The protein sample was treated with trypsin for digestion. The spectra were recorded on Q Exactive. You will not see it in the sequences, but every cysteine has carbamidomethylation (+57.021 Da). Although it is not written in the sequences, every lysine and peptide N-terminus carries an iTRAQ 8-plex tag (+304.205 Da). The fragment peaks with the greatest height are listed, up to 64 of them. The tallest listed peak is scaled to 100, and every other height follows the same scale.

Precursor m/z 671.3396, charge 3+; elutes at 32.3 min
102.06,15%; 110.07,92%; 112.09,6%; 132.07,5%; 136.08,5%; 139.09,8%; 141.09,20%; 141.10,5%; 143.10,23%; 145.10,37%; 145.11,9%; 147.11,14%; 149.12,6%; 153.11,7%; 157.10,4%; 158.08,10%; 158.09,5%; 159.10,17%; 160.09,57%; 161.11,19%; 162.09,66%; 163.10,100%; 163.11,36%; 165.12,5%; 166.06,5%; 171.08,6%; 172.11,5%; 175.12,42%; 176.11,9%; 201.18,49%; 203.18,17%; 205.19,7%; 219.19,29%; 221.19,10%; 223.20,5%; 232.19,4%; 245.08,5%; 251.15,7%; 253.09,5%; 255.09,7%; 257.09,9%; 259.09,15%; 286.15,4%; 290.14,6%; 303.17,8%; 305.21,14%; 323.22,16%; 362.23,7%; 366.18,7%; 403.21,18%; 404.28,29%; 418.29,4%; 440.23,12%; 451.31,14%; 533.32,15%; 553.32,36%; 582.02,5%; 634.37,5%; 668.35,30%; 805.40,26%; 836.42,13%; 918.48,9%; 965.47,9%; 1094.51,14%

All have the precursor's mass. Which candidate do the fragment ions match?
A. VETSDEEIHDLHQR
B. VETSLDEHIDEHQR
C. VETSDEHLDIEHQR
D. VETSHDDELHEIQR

A fits best. The b and y ion matches total 14 for A, 6 for B, 8 for C and 5 for D.

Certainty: 99%
Fragment annotation: immonium E at 102.06 | immonium H at 110.07 | immonium R-NH3 at 112.09 | y1-NH3 at 158.09 | y1 at 175.12 | y2-NH3 at 286.15 | y2 at 303.17 | internal-IHD at 366.18 | y6++ at 403.21 | b1 at 404.28 | y3 at 440.23 | b2 at 533.32 | y4 at 553.32 | b3 at 634.37 | y5 at 668.35 | y6 at 805.40 | b5 at 836.42 | y7 at 918.48 | b6 at 965.47 | b7 at 1094.51